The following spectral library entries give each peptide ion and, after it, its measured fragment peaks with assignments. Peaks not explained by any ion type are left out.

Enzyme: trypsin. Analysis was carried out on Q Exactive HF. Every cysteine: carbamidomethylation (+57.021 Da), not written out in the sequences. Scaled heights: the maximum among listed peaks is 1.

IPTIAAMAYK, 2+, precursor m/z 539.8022
[
84.082;0.065 imm. K-NH3
86.097;1.000 imm. L/I
129.103;0.242 y1-H2O
136.076;0.228 imm. Y
147.112;0.120 y1
183.149;0.101 a2
312.192;0.064 b3
483.259;0.410 y9 2+
512.256;0.068 y4
583.289;0.083 y5
654.327;0.393 y6
767.417;0.356 y7
868.461;0.319 y8
]
Reliability: very high, 99%